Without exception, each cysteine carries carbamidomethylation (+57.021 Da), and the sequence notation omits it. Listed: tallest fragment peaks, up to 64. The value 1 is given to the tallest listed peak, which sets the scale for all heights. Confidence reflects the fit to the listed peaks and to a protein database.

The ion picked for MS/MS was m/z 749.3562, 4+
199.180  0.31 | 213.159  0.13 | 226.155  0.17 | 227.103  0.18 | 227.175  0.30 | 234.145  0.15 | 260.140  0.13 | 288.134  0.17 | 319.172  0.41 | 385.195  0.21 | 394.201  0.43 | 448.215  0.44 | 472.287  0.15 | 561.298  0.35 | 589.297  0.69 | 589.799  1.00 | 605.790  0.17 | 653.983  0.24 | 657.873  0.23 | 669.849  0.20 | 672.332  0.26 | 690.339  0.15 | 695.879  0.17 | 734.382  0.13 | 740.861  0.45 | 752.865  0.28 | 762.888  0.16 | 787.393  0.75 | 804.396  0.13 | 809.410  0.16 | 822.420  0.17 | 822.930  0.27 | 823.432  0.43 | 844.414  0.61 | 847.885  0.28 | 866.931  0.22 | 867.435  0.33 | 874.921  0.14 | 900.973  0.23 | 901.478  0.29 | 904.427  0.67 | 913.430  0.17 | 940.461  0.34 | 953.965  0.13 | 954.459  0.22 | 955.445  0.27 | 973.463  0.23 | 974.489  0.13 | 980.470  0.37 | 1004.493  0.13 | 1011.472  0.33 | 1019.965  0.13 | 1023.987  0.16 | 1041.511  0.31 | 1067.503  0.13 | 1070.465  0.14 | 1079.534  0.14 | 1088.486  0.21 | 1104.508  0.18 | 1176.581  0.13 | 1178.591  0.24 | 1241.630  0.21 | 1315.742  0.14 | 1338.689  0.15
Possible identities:
1) LPKEEDERVLEWD[-18.0106]GEVDEGPELEGSR (20%)
2) LPKEEDERVLEWDGE[-18.0106]VDEGPELEGSR (15%)
The site of the modification is ambiguous.
Ions assigned for the first candidate: 213.159 internal-VL | 226.155 internal-PK | 227.103 internal-PE | 319.172 y3 | 385.195 y7-18^2+ | 394.201 y7^2+ | 448.215 y4 | 561.298 y5 | 669.849 b11^2+ | 672.332 y6-18 | 690.339 y6 | 762.888 b12^2+ | 787.393 y7 | 844.414 y8 | 904.427 b15^2+ | 953.965 b16^2+ | 954.459 b16^2+ isotope | 955.445 y9-18 | 973.463 y9 | 980.470 b8-17 | 1011.472 b17^2+ | 1070.465 y10-18 | 1079.534 b9-17 | 1088.486 y10 | 1104.508 b19^2+ | 1338.689 b11

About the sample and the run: The sample material stems from Thermochaetoides thermophila. Sample conditions: material: purified mitochondrial complex I. The peptides result from digestion with trypsin. The mass spectrometer used was Orbitrap Fusion Lumos, with HCD as the fragmentation method.